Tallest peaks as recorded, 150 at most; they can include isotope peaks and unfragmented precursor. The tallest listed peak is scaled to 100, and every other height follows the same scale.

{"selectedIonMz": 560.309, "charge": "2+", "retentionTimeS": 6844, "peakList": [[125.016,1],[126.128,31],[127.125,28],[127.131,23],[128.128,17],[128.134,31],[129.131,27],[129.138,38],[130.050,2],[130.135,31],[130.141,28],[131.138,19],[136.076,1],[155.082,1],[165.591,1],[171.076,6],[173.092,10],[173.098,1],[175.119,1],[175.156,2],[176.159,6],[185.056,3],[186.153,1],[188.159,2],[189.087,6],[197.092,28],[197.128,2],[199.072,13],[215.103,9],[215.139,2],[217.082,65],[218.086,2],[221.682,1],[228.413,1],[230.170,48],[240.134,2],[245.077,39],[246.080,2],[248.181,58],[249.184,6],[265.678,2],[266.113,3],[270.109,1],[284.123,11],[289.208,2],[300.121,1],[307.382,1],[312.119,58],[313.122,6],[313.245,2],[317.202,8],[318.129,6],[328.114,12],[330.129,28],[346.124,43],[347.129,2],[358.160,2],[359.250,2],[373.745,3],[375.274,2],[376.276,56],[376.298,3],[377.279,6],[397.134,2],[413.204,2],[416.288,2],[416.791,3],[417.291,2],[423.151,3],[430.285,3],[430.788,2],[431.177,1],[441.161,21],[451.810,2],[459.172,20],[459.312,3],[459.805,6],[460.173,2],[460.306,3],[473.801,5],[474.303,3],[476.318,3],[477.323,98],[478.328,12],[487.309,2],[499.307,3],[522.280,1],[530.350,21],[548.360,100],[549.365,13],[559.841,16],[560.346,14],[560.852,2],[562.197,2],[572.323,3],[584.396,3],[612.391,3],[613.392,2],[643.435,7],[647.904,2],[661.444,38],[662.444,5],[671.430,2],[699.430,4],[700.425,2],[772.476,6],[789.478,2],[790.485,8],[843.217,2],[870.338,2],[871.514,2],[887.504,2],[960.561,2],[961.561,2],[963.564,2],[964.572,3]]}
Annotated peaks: 376.276 (y1 +K[TMT6plex]) | 477.323 (y2 +T) | 548.360 (y3 +A) | 661.444 (y4 +L) | 790.485 (y5 +E) | 215.103 (b2 +[Acetyl]-AT) | 330.129 (b3 +D) | 459.172 (b4 +E) | 359.250 (y1-17) | 459.312 (y2-18) | 530.350 (y3-18) | 643.435 (y4-18) | 772.476 (y5-18) | 887.504 (y6-18) | 197.092 (b2-18) | 312.119 (b3-18) | 441.161 (b4-18) | 431.177 (a4) | 155.082 (internal AT-18) | 173.092 (internal AT) | 189.087 (internal TD-28) | 199.072 (internal TD-18) | 217.082 (internal TD) | 245.077 (internal DE) | 328.114 (internal TDE-18) | 346.124 (internal TDE) | 358.160 (internal DEL) | 230.170 (cleaved tag) | 126.128 (tag reporter) | 127.125 (tag reporter) | 127.131 (tag reporter) | 128.128 (tag reporter) | 128.134 (tag reporter) | 129.131 (tag reporter) | 129.138 (tag reporter) | 130.135 (tag reporter) | 130.141 (tag reporter) | 131.138 (tag reporter) | 218.086 (internal TD isotope) | 246.080 (internal DE isotope) | 313.122 (b3-18 isotope) | 347.129 (internal TDE isotope) | 377.279 (y1 isotope) | 460.173 (b4 isotope) | 478.328 (y2 isotope) | 549.365 (y3 isotope) | 662.444 (y4 isotope)
Possible peptides:
* [Acetyl]-ATDELATK[TMT6plex] - 0.99
Mods: acetylation on the N-terminus and a TMT 6/10/11-plex tag on K8 | Elemental formula: C45[13C]4H83N10[15N]O18 | Intensity explained: 80% | Bonds covered: 6 of 7 | From protein: EF-hand domain-containing protein D2 (EFHD2, Q96C19) | Residues: 2-9 | Residues the ladder does not order: A1-T2

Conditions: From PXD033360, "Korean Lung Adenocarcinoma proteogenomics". The sample under study is from Homo sapiens. Recorded for this sample: material: lung tissue; clinical group: never-smoker lung adenocarcinoma without EGFR or ALK alteration; extract: tryptic peptides, high-pH reversed-phase fraction, global proteome; fraction: 6. Protease: trypsin. Instrument: Q Exactive (fragmentation by HCD).